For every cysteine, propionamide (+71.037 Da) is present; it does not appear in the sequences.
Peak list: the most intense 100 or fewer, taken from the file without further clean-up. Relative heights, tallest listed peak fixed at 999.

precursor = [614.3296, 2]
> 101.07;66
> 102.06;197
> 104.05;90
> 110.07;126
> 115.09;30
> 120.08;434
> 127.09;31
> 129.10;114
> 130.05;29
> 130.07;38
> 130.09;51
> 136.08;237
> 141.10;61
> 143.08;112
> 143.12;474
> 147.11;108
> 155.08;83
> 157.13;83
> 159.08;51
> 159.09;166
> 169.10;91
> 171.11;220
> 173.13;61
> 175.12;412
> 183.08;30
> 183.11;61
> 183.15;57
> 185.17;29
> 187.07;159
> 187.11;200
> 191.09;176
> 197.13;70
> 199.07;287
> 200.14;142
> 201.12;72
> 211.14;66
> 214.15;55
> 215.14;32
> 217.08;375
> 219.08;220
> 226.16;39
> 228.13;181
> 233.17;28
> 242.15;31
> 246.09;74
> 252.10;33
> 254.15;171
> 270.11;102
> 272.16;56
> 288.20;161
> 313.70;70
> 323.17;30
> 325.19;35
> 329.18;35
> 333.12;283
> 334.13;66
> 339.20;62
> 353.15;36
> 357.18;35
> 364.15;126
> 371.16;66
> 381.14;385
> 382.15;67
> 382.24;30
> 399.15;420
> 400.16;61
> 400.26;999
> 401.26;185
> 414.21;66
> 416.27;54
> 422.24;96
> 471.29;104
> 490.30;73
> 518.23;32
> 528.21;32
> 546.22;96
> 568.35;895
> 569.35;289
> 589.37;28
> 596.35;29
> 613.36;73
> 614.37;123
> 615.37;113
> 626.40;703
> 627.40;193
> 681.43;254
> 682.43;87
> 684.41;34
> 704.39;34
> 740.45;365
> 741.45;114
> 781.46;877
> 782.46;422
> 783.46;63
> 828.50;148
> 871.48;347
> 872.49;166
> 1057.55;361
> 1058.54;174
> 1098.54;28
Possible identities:
#1 GLGEMNPLQLR [0.99]
Modified residues: none
Formula: C52H90N16O16S
Calculated monoisotopic mass: 1226.6441 Da
Precursor error: +0.4 ppm
Matched intensity: 28%
Bonds covered: 7 of 10
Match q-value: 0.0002
Order not shown by the fragments: G1-L2, P7-Q9
Fragment matches: 101.07 imm(Q) | 102.06 imm(E) | 104.05 imm(M) | 143.12 a2 | 171.11 b2 | 175.12 y1 | 200.14 a3 | 228.13 b3 | 288.20 y2 | 313.70 y5++ | 325.19 int. NPL | 329.18 a4 | 339.20 int. PLQ | 357.18 b4 | 626.40 y5 | 627.40 y5 iso1 | 740.45 y6 | 741.45 y6 iso1 | 871.48 y7 | 872.49 y7 iso1 | 1057.55 y9

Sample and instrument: Digestion protease: trypsin. Instrument of acquisition: Q Exactive.